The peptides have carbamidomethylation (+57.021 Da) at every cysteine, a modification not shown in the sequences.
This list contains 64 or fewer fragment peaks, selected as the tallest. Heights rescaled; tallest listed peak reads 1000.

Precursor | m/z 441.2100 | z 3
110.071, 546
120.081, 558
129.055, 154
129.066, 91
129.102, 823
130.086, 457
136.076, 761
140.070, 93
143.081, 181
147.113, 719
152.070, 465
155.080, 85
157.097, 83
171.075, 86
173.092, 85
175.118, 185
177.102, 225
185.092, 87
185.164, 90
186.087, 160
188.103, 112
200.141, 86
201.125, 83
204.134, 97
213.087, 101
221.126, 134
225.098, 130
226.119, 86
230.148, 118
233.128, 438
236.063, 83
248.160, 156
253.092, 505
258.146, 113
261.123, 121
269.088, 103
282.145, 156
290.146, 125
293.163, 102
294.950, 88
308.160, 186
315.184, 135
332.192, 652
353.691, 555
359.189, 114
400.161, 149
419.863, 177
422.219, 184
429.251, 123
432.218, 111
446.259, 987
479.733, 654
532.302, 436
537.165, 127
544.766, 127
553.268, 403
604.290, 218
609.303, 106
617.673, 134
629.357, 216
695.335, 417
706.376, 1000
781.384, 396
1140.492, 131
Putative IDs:
* NTFDHPYPTTK picked at isotope +1 (0.45)
* N(+0.98)TFDHPYPTTK (0.45)
A deamidated peptide is hard to tell from a heavier isotope of the unmodified one.
From protein: DDB1- and CUL4-associated factor 7 (DCAF7, P61962)
Taxon: Homo sapiens
Measured neutral mass: 1320.608 Da (M+1 peak)
Identified fragments (first sequence): 706.38 y6 | 446.26 y4 | 129.10 y1-H2O | 136.08 imm(Y) | 147.11 y1 | 479.73 y8²⁺ | 120.08 imm(F) | 353.69 y6²⁺ | 110.07 imm(H) | 253.09 DH internal | 130.09 y1-NH3 | 233.13 PY-CO internal | 553.27 y9²⁺ | 422.22 y7²⁺ | 248.16 y2 | 400.16 FDH internal | 225.10 DH-CO internal | 261.12 PY internal | 230.15 y2-H2O | 188.10 a2

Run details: This one is from Homo sapiens. Protein cleavage by trypsin. The peptide ions were fragmented by HCD.